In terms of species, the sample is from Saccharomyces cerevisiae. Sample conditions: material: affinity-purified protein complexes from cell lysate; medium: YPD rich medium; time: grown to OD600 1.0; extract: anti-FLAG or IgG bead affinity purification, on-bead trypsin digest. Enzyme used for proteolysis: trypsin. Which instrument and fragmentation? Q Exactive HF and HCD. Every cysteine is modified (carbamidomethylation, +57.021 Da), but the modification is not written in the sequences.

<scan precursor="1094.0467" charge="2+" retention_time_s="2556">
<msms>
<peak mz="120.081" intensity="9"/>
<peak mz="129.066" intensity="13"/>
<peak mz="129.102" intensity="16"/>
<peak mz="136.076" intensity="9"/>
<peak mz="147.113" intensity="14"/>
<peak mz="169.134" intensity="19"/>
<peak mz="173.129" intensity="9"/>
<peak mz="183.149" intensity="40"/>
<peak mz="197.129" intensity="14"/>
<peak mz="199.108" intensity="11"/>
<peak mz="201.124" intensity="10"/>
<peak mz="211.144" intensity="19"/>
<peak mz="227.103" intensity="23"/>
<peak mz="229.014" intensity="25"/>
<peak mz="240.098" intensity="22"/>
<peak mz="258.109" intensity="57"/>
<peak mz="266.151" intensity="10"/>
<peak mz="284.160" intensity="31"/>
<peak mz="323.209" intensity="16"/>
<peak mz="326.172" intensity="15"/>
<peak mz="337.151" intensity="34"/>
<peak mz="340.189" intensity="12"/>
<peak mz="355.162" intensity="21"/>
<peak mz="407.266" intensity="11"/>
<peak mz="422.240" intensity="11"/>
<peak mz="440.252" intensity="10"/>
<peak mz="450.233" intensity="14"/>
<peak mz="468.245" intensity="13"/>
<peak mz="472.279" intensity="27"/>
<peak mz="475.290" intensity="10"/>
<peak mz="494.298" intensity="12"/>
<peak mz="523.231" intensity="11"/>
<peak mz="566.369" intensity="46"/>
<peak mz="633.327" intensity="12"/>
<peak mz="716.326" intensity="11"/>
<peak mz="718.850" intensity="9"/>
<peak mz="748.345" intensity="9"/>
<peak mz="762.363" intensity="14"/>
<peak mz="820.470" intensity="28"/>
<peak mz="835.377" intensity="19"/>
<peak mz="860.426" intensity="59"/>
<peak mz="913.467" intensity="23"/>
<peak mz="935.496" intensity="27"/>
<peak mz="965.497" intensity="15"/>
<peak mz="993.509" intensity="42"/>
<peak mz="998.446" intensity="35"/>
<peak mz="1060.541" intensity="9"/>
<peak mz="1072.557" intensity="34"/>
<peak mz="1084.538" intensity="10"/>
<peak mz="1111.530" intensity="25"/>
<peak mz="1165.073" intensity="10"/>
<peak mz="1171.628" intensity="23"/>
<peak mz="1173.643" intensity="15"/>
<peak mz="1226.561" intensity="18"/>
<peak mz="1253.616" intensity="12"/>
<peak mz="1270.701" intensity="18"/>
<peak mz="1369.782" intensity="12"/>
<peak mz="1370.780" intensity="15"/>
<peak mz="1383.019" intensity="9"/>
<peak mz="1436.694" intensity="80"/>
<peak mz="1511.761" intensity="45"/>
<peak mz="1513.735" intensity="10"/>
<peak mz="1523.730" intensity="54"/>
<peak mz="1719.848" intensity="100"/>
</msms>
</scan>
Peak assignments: 147.113 = y1 +K | 633.327 = y6 | 748.345 = y7 +D | 835.377 = y8 +S | 998.446 = y9 +Y | 1111.530 = y10 +I | 1226.561 = y11 +D | 1436.694 = y13 +PL | 718.850 = y13^2+ | 1523.730 = y14 +S | 762.363 = y14^2+ | 1719.848 = y16 +PV | 860.426 = y16^2+ | 965.497 = y18^2+ +PL | 258.109 = b2 +EQ | 355.162 = b3 +P | 468.245 = b4 +L | 129.102 = y1-H2O | 240.098 = b2-H2O | 337.151 = b3-H2O | 450.233 = b4-H2O | 1171.628 = b11-H2O | 440.252 = a4 | 169.134 = internal PV-CO | 183.149 = internal PL-CO | 197.129 = internal PV | 211.144 = internal PL | 266.151 = internal PVS-H2O | 284.160 = internal PVS | 326.172 = internal PLD | 407.266 = internal PLPV | 494.298 = internal PLPVS | 136.076 = immonium Y
Likeliest peptide: EQPLPVSPLDIYSDEASAQK
Estimated confidence: very high
PTMs: none; Chemical formula: C96H151N23O35; Matched intensity: 60%; Cleavages seen: 12 of 19; Protein: Small ribosomal subunit protein uS5 (RPS2, P25443); Organism: Saccharomyces cerevisiae; Measured neutral mass: 2186.079 Da; Termini: one end was not made by the enzyme; Order taken from the database: E1-Q2, P5-V6, P8-L9, E15-Q19